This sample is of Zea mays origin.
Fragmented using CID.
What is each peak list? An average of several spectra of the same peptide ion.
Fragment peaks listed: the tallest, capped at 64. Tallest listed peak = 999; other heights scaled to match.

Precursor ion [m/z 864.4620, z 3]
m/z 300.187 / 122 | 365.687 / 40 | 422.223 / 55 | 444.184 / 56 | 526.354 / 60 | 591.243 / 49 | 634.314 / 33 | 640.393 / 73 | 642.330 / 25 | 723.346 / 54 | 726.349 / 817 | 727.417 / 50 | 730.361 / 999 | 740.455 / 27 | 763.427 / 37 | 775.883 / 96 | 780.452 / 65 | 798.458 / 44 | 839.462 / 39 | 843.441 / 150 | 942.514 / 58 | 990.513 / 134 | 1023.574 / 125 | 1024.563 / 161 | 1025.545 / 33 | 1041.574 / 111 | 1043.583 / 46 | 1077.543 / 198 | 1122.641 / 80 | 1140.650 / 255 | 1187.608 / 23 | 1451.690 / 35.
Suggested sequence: SLVLLNSAGSVVPNYSFIPLSEER
Match confidence: 99%
Next best: none close
Calculated mass: 2590.3643 Da; Bond coverage: 12 of 23; Order taken from the database: S1-V3, G9-S10, P13-Y15, P19-R24
Fragment matches:
730.361	y6
726.349	y12++
1140.650	b12
1077.543	y9
1024.563	b11-NH3
843.441	y7
990.513	y8
1023.574	b11-H2O
300.187	b3
1041.574	b11
775.883	y13++
1122.641	b12-H2O
640.393	b6
780.452	b8-H2O
526.354	b5
942.514	b10
422.223	y7++
727.417	b7
798.458	b8
365.687	y6++
1451.690	y12
1187.608	y22-NH3++